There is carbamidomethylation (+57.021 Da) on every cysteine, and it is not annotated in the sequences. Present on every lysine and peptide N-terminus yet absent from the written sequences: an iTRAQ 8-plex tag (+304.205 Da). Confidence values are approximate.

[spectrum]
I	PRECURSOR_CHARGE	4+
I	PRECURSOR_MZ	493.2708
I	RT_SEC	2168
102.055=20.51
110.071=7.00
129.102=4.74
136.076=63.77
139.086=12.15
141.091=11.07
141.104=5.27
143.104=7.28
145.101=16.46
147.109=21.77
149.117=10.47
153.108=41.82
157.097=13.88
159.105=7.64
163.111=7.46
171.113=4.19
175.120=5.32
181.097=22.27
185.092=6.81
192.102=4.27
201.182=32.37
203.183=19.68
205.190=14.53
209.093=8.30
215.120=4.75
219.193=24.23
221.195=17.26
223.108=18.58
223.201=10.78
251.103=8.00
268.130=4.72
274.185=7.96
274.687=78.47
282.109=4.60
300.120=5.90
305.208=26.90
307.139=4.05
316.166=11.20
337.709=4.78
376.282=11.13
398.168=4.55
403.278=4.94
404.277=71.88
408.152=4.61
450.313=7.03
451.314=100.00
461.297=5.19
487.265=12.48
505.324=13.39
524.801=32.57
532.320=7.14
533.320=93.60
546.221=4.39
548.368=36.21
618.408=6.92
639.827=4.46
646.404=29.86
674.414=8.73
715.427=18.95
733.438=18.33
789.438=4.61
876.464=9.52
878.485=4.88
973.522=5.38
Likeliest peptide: VEISYTPSDGS(-18.01)PK - leaning, 65%; alternatively VEISYTPSD(-18.01)GSPK - doubtful, 15%; alternatively VEISYTPS(-18.01)DGSPK - doubtful, 5%; alternatively anything else - doubtful, 15%
Localization is not certain.
Measured neutral mass: 1969.054 Da
Labelled peaks (best match): immonium E = 102.055, immonium Y = 136.076, PS-28 internal = 157.097, PS internal = 185.092, SY-28 internal = 223.108, SY internal = 251.103, y2^2+ = 274.687, PSD-18 internal = 282.109, PSD internal = 300.120, y4^2+ = 337.709, a1 = 376.282, b1 = 404.277, y1 = 451.314, y7^2+ = 487.265, a2 = 505.324, b2 = 533.320, y2 = 548.368, a3 = 618.408, b3 = 646.404, y4 = 674.414, b4-18 = 715.427, b4 = 733.438, y5 = 789.438, y6 = 876.464, b5-18 = 878.485, y7 = 973.522

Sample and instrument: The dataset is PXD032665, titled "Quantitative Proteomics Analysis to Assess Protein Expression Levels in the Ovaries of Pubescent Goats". Sample origin: Capra hircus. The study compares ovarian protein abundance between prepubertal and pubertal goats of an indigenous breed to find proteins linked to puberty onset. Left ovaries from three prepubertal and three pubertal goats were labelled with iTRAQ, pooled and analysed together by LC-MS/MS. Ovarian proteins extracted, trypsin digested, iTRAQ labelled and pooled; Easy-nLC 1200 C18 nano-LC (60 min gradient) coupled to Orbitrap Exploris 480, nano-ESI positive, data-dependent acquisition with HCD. Experimental condition: strain: Anhui white goat; material: ovary; itraq mix: prepubertal and pubertal ovaries. Digestion protease: trypsin.